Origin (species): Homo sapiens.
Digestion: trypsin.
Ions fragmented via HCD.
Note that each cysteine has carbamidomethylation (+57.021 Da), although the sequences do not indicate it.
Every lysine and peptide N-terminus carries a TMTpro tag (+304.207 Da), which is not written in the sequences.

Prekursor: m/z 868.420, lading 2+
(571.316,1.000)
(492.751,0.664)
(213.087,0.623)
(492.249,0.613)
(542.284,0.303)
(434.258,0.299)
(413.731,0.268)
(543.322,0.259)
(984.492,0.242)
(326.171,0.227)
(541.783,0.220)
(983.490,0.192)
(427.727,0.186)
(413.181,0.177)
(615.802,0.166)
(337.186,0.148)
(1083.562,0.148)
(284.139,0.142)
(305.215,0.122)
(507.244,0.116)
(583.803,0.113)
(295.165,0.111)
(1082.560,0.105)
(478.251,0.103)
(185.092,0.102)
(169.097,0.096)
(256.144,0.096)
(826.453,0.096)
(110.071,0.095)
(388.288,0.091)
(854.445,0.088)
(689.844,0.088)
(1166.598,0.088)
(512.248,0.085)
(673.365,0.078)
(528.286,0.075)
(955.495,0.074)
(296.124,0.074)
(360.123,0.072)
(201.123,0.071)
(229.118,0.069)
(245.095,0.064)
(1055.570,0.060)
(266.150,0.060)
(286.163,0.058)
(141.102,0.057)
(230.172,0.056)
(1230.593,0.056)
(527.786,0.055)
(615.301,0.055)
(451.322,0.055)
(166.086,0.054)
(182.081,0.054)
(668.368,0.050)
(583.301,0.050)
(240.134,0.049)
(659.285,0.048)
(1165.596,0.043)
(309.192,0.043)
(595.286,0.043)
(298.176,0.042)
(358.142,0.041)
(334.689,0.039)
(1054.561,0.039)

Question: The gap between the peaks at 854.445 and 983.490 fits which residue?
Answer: The peaks are 129.045 apart, matching glutamate (E) with residue mass 129.043.

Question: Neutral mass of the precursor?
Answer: The expression (m/z − 1.00728) × 2 evaluates to 1734.825 Da.

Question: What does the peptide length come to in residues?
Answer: 11 residues in total.

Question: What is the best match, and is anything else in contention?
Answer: EHPWEVM[+15.9949]PDLY (confidence 99%)

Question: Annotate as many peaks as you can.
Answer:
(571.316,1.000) [b2]
(492.751,0.664) [b5(2+) isotope]
(213.087,0.623) [unknown]
(492.249,0.613) [b5(2+)]
(542.284,0.303) [unknown]
(434.258,0.299) [b1]
(413.731,0.268) [unknown]
(543.322,0.259) [a2]
(984.492,0.242) [unknown]
(326.171,0.227) [internal PDL]
(541.783,0.220) [b6(2+)]
(983.490,0.192) [b5]
(427.727,0.186) [unknown]
(413.181,0.177) [internal PWE]
(615.802,0.166) [unknown]
(337.186,0.148) [unknown]
(1083.562,0.148) [unknown]
(284.139,0.142) [unknown]
(305.215,0.122) [intact tag]
(507.244,0.116) [y4]
(583.803,0.113) [unknown]
(295.165,0.111) [y2]
(1082.560,0.105) [b6]
(478.251,0.103) [unknown]
(185.092,0.102) [unknown]
(169.097,0.096) [unknown]
(256.144,0.096) [unknown]
(826.453,0.096) [a4]
(110.071,0.095) [immonium H]
(388.288,0.091) [unknown]
(854.445,0.088) [b4]
(689.844,0.088) [unknown]
(1166.598,0.088) [unknown]
(512.248,0.085) [internal PWEV]
(673.365,0.078) [unknown]
(528.286,0.075) [unknown]
(955.495,0.074) [a5]
(296.124,0.074) [unknown]
(360.123,0.072) [internal M[+15.9949]PD]
(201.123,0.071) [unknown]
(229.118,0.069) [unknown]
(245.095,0.064) [unknown]
(1055.570,0.060) [unknown]
(266.150,0.060) [unknown]
(286.163,0.058) [unknown]
(141.102,0.057) [unknown]
(230.172,0.056) [unknown]
(1230.593,0.056) [unknown]
(527.786,0.055) [unknown]
(615.301,0.055) [b7(2+)]
(451.322,0.055) [unknown]
(166.086,0.054) [unknown]
(182.081,0.054) [y1]
(668.368,0.050) [b3]
(583.301,0.050) [unknown]
(240.134,0.049) [unknown]
(659.285,0.048) [internal PWEVM[+15.9949]]
(1165.596,0.043) [b7-64]
(309.192,0.043) [unknown]
(595.286,0.043) [unknown]
(298.176,0.042) [unknown]
(358.142,0.041) [unknown]
(334.689,0.039) [unknown]
(1054.561,0.039) [a6]

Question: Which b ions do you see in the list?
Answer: b1, b2, b3, b4, b5, b6 and b7.

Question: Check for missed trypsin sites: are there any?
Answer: There are none.

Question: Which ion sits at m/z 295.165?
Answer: m/z 295.165, ion y2, the last 2 residues (LY), charge 1+.